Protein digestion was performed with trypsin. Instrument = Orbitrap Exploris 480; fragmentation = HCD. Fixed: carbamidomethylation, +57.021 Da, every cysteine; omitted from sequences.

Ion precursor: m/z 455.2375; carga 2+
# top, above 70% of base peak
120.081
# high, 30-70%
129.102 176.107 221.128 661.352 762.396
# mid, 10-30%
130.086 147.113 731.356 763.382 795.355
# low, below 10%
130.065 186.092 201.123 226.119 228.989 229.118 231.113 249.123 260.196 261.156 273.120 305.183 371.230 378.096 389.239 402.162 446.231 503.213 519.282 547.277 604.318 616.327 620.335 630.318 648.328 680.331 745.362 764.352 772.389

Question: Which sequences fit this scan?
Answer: FTGSQELK (confidence 99%)

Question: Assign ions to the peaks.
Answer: 147.113 is y(1) +K, 260.196 is y(2) +L, 389.239 is y(3) +E, 661.352 is y(6) +GSQ, 762.396 is y(7) +T, 249.123 is b(2) +FT, 129.102 is y(1)-H2O, 130.086 is y(1)-NH3, 371.230 is y(3)-H2O, 231.113 is b(2)-H2O, 221.128 is a(2), 446.231 is prec-H2O^2+, 273.120 is int GSQ, 402.162 is int GSQE, 120.081 is immonium F

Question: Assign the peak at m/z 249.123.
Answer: It is b(2) at m/z 249.123: the first 2 residues (FT), charge 1+.

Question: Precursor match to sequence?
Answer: Theoretical m/z = 455.2374, thus error = +0.1 ppm.

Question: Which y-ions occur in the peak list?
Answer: y1, y2, y3, y6 and y7.

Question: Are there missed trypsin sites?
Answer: No.